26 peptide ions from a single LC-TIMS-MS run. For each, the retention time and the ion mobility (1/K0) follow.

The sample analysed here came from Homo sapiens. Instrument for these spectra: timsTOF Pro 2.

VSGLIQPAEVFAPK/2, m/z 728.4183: 76.4 min, 1/K0 1.052
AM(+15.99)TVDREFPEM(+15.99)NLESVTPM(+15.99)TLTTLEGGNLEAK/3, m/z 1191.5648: 83.6 min, 1/K0 1.178
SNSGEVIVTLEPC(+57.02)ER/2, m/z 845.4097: 62.0 min, 1/K0 1.172
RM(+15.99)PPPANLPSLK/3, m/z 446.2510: 44.8 min, 1/K0 0.729
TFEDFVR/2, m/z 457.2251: 57.2 min, 1/K0 0.830
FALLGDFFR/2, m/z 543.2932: 94.5 min, 1/K0 0.901
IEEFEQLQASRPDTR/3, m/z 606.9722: 53.3 min, 1/K0 0.900
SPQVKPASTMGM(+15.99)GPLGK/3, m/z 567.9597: 42.5 min, 1/K0 0.869
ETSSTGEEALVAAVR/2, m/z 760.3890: 59.4 min, 1/K0 1.037
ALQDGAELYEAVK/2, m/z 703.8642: 61.6 min, 1/K0 1.029
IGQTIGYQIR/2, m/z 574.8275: 52.8 min, 1/K0 0.928
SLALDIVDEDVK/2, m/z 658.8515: 74.5 min, 1/K0 0.995
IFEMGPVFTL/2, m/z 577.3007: 103.5 min, 1/K0 0.892
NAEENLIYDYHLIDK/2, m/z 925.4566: 73.4 min, 1/K0 1.161
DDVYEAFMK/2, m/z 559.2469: 67.7 min, 1/K0 0.871
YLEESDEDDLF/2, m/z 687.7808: 78.9 min, 1/K0 0.970
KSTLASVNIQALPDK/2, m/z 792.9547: 57.9 min, 1/K0 1.102
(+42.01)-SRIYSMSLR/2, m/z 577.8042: 59.0 min, 1/K0 0.916
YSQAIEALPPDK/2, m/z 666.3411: 52.9 min, 1/K0 0.984
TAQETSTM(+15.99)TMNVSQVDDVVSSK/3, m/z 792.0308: 61.0 min, 1/K0 0.984
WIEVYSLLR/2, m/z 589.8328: 87.1 min, 1/K0 0.920
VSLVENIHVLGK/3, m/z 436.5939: 64.9 min, 1/K0 0.773
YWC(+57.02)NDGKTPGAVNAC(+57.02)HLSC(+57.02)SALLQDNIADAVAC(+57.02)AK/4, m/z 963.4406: 77.6 min, 1/K0 1.014
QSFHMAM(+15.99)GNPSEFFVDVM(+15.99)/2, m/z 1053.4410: 82.6 min, 1/K0 1.206
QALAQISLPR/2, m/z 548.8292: 61.7 min, 1/K0 0.909
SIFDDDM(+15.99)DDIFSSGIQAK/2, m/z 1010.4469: 83.8 min, 1/K0 1.167